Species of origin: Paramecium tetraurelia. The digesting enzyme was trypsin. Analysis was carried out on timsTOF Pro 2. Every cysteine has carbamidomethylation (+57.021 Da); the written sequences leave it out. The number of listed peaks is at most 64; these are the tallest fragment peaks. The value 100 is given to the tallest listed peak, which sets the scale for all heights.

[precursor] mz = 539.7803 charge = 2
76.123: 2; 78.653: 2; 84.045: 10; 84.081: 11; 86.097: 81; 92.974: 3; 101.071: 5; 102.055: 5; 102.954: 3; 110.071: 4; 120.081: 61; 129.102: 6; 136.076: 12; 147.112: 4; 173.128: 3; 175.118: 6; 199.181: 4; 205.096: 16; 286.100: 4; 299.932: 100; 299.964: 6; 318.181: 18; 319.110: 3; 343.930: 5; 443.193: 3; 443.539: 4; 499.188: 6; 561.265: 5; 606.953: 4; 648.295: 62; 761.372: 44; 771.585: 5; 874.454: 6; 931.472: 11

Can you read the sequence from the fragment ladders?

With m/z 539.7803 and charge 2+, the precursor has a neutral mass of 1077.546 Da.

y series, C-terminal end first, starting from the mass of water plus a proton (19.018):
y1 175.118: +156.100 = R
y 561.265: +386.147 = a stretch of undetermined residues
y 648.295: +87.030 = S
y 761.372: +113.077 = L/I
y 874.454: +113.082 = L/I
y 931.472: +57.018 = G
MH+ minus the last y ion: 147.08 = F

The b ions, taken from the N-terminus, build up from a proton (1.007):
b2 205.096: +204.089 = a gap that could be F + G
b3 318.181: +113.085 = L/I

Putting the steps together: FGLLS[gap 386.147]R. This is not a full sequence. L stands for leucine or isoleucine, which have the same mass.

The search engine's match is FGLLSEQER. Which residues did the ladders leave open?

EQE weighs 386.144, for the gap of 386.147.
Whole peptide: calculated 1077.545 Da, measured 1077.546.

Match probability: 99%
Marked peaks: imm E-H2O 84.045 | imm L/I 86.097 | imm Q 101.071 | imm E 102.055 | imm F 120.081 | y1+ 175.118 | b2+ 205.096 | b3+ 318.181 | y4+ 561.265 | y5+ 648.295 | y6+ 761.372 | y7+ 874.454 | y8+ 931.472